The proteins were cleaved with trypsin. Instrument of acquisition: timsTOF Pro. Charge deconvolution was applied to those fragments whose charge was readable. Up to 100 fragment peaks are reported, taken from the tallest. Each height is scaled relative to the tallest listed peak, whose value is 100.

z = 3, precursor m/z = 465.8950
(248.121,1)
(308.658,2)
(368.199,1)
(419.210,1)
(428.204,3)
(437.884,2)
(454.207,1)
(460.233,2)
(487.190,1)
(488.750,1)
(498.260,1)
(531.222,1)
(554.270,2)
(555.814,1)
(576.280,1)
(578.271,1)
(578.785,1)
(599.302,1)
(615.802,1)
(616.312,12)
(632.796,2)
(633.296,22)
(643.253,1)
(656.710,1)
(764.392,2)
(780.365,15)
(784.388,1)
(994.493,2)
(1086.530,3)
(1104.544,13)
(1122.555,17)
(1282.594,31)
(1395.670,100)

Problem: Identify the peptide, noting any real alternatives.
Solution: LC[Carbamidomethyl]QK[hydroxyisobutyryl]FGEYHK (90%)

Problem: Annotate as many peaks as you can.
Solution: 1395.670 is parent; 1282.594 is y9; 633.296 is y5; 1122.555 is y8; 780.365 is y6; 1104.544 is y8-18; 616.312 is b4; 632.796 is y9-18^2; 994.493 is y7; 308.658 is b4^2; 488.750 is y7-18^2; 576.280 is y4; 487.190 is internal GEYH

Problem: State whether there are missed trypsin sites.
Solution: No missed sites.

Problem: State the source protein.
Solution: Protein transport protein Sec23A (Sec23a, Q01405), residues 553 to 562.